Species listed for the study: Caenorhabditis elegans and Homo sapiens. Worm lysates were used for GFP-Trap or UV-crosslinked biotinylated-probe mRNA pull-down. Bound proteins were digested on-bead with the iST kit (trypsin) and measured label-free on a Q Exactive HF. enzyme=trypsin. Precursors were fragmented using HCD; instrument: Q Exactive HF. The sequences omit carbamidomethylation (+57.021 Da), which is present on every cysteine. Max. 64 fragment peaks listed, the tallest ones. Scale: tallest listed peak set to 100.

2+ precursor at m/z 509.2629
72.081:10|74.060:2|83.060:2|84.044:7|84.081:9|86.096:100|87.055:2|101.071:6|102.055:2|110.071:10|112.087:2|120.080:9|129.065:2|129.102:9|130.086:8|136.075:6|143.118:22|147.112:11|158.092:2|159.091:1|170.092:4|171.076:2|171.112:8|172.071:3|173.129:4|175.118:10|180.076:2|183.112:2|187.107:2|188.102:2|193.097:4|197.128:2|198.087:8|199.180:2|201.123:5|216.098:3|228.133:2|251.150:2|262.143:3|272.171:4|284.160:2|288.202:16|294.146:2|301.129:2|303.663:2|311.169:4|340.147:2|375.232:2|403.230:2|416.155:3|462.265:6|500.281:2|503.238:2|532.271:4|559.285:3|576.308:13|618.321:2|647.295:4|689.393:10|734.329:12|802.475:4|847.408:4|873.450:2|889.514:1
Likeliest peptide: GLLSDEDLR
Estimated confidence: confident
Modifications: none | Molecular formula: C42H72N12O17 | Monoisotopic mass: 1016.5138 Da | Share of listed intensity explained: 51% | Bond coverage: 7 of 8 | Protein match: DnaJ homolog subfamily C member 30, mitochondrial (DNAJC30, Q96LL9) | Residues: 113-121 | Protein's organism: Homo sapiens | Precursor neutral mass: 1016.511 Da | Order not shown by the fragments: G1-L2
Fragment matches: 175.118 (y1), 288.202 (y2), 403.230 (y3), 532.271 (y4), 647.295 (y5), 734.329 (y6), 847.408 (y7), 171.112 (b2), 158.092 (y1-NH3), 143.118 (a2), 173.129 (internal-LS-CO), 183.112 (internal-LS-H2O), 201.123 (internal-LS), 84.044 (immonium E-H2O), 86.096 (immonium L/I), 102.055 (immonium E), 112.087 (immonium R-NH3)